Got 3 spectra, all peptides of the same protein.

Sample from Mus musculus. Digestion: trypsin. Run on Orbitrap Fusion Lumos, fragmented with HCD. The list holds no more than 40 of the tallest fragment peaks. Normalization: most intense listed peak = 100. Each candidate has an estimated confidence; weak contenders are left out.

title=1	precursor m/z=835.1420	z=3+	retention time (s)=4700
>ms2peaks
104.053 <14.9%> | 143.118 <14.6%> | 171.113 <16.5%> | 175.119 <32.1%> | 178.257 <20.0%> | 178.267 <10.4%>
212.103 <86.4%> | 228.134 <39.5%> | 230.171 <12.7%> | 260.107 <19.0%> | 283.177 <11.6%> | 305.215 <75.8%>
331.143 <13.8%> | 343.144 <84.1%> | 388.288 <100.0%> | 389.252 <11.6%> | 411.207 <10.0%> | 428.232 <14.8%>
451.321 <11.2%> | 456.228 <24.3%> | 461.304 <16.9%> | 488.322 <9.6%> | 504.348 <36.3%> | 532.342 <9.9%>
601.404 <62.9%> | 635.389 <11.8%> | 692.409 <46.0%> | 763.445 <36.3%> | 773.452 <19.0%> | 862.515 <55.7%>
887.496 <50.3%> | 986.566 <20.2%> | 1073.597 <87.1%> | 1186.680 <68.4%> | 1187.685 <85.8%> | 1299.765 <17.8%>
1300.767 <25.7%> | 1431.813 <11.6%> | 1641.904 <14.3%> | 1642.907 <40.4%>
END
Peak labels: 1187.69 -> y11 isotope; 343.14 -> PNM internal; 305.22 -> whole tag; 1186.68 -> y11; 601.40 -> y5; 862.52 -> b6; 887.50 -> y8; 692.41 -> GMAK(tmtpro) internal; 228.13 -> b3; 175.12 -> y1; 1300.77 -> y12 isotope; 456.23 -> PNMI internal; 986.57 -> y9; 260.11 -> AGM internal; 773.45 -> y7; 1299.77 -> y12; 171.11 -> b2; 104.05 -> imm(M); 143.12 -> a2; 1641.90 -> y15; 331.14 -> AGMA internal; 635.39 -> MAK(tmtpro) internal; 389.25 -> y3; 488.32 -> y4
Top candidate: VAGMAK(tmtpro)PNMIISVNGDLVTIR
Estimated probability: 0.99
Also possible: none

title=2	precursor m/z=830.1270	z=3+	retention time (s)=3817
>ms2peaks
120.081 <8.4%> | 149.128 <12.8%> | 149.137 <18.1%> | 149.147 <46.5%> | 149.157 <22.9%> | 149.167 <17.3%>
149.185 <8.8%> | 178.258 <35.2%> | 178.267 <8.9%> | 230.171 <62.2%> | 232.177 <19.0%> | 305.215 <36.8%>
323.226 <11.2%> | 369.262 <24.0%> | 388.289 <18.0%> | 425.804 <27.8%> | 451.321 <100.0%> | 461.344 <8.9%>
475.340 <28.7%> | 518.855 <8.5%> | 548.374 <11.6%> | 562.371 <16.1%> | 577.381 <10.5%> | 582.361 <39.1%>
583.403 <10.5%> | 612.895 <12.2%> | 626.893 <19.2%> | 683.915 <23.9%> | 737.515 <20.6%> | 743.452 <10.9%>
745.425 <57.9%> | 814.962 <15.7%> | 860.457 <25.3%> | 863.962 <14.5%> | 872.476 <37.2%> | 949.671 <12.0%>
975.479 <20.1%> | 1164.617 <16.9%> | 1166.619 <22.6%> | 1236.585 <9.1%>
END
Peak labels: 451.32 -> y1; 745.43 -> y3; 582.36 -> y2; 872.48 -> b10++; 305.22 -> whole tag; 475.34 -> b3++; 425.80 -> b2++; 860.46 -> y4; 369.26 -> b1++; 683.92 -> b7++; 737.52 -> b1; 975.48 -> y5; 626.89 -> b6++; 562.37 -> b5++; 814.96 -> b9++; 863.96 -> b10-NH3++; 949.67 -> b3; 1236.59 -> y7; 518.86 -> b4++; 120.08 -> imm(F)
Top candidate: (tmtpro)-K(tmtpro)LVSSENFDDYMK(tmtpro)
Estimated probability: 0.99
Also possible: none

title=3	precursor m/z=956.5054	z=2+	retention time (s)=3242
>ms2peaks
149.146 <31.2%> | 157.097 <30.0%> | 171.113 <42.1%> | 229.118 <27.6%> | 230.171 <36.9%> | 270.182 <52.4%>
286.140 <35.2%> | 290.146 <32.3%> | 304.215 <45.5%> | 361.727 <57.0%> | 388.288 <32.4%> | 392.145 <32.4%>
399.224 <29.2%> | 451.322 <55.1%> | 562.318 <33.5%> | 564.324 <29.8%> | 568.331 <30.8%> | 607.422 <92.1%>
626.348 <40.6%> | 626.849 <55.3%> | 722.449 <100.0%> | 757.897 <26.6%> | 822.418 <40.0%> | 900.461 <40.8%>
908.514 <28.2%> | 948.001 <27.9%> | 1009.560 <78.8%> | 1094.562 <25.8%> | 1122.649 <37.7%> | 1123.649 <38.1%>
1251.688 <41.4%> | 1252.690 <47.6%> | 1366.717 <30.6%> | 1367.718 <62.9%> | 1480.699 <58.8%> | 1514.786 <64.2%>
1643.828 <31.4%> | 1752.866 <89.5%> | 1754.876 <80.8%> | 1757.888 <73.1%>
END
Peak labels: 722.45 -> y3; 607.42 -> y2; 1009.56 -> y6; 626.85 -> y8++ isotope; 451.32 -> y1; 270.18 -> b3; 1252.69 -> y8 isotope; 171.11 -> b2; 1251.69 -> y8; 626.35 -> y8++; 1123.65 -> y7 isotope; 1122.65 -> y7; 286.14 -> GVE internal; 392.15 -> EFD internal; 1366.72 -> y9; 399.22 -> b4; 908.51 -> y5
Top candidate: LGVEFDEITADDRK(tmtpro)
Estimated probability: 0.99
Also possible: none

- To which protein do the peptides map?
  Fatty acid-binding protein, adipocyte (Fabp4, P04117).

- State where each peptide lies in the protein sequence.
  KLVSSENFDDYMK (10-22), VAGMAKPNMIISVNGDLVTIR (33-53), LGVEFDEITADDRK (67-80).

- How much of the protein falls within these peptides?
  They account for 48 of the protein's 132 residues (36%).